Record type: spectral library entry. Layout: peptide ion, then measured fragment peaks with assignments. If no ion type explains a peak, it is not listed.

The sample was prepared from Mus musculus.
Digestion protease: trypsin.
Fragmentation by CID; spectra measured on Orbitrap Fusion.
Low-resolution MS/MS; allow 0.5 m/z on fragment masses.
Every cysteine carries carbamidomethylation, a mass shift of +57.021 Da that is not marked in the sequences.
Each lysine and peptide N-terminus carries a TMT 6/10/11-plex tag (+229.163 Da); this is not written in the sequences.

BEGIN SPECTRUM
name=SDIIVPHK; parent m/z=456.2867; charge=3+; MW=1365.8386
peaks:
'257.2' '26' [y2^2]
'305.7' '100' [y3^2]
'329.9' '2' [b4^2]
'355.3' '7' [y4^2]
'376.4' '20' [y1]
'377.4' '1' [y1 M+1]
'432.3' '9' [b2]
'450.3' '4' [parent-H2O^3]
'468.5' '7' [y6^2]
'513.4' '11' [y2]
'545.4' '12' [b3]
'610.5' '43' [y3]
'658.5' '37' [b4]
'659.5' '2' [b4 M+1]
'757.6' '55' [b5]
'758.5' '3' [b5 M+1]
END SPECTRUM
Confidence: very strong

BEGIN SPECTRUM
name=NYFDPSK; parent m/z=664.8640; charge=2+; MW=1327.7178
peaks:
'344.3' '3' [b1]
'376.4' '9' [y1]
'377.2' '1' [y1 M+1]
'479.4' '3' [a2]
'507.4' '3' [b2]
'542.5' '3' [y3-H2O]
'560.4' '94' [y3]
'654.4' '6' [b3]
'752.3' '3' [b4-NH3]
'769.5' '100' [b4]
'770.4' '6' [b4 M+1]
'822.5' '5' [y5]
'953.5' '2' [b6]
'985.7' '3' [y6]
END SPECTRUM
Confidence: very strong